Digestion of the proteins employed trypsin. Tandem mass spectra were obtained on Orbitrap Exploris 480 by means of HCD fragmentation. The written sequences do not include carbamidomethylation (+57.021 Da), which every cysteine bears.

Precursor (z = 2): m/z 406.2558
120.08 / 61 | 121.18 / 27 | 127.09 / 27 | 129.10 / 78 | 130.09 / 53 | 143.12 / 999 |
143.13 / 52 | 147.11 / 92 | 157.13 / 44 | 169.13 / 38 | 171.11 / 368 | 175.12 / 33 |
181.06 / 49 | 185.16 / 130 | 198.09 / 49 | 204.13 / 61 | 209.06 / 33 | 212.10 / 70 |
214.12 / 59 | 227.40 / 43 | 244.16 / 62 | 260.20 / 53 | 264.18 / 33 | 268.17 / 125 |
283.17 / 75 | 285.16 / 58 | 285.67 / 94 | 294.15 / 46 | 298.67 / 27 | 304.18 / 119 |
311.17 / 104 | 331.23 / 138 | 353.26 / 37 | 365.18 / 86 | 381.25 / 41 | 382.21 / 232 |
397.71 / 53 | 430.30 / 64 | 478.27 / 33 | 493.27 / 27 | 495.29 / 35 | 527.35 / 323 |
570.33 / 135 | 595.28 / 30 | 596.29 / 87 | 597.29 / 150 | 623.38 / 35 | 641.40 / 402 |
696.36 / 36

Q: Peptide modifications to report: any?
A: No, nothing to report.

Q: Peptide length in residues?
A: A total of 8 residues.

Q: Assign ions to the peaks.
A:
m/z 129.10: y1-H2O
m/z 130.09: y1-NH3
m/z 143.12: a2
m/z 147.11: y1
m/z 171.11: b2
m/z 212.10: internal-NP
m/z 214.12: internal-VN
m/z 260.20: y2
m/z 264.18: y5 2+
m/z 268.17: internal-PVA
m/z 285.16: b3
m/z 311.17: internal-VNP
m/z 331.23: y3
m/z 365.18: b4-NH3
m/z 382.21: b4
m/z 430.30: y4
m/z 527.35: y5
m/z 641.40: y6

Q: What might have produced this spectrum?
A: AVNPVAIK
Chance of being right: 99%
Lower-ranked matches: none

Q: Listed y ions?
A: y1, y2, y3, y4, y5 and y6.

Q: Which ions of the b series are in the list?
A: b2, b3 and b4.

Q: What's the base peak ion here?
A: Ion: a2. m/z: 143.12. Corresponds to the first 2 residues (AV), charge 1+, minus CO.

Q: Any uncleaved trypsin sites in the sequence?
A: Zero missed sites.